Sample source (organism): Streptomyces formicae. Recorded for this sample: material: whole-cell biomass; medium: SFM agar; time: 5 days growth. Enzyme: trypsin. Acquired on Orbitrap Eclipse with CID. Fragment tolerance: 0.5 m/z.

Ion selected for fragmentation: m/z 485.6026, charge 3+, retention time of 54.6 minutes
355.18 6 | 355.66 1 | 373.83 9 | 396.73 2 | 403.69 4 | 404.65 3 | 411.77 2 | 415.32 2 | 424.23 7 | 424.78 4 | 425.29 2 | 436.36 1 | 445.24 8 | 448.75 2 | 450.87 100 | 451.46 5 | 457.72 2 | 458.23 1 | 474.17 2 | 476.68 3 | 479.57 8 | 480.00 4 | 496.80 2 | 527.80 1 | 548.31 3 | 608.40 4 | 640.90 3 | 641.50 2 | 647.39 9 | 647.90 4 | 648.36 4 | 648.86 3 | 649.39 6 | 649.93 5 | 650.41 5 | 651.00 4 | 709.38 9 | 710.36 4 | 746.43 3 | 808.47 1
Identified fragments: 445.24 is y4 | 608.40 is y5 +Y | 709.38 is y6 +T | 355.18 is y6^2 | 808.47 is y7 +V | 548.31 is b3 +[+304.2071]-AGD | 647.39 is b4 +V | 746.43 is b5 +V | 373.83 is b5^2 | 424.23 is b6^2 +T | 640.90 is b10^2 | 710.36 is y6+i
Match: [+304.2071]-AGDVVTYNGVR
Estimated confidence: secure
Not ruled out: none
Mods: a TMTpro tag on the N-terminus | Mass error: +0.7 ppm | Intensity explained: 26% | Species: Streptomyces formicae | Neutral mass: 1453.786 Da | Order taken from the database: A1-D3, N8-V10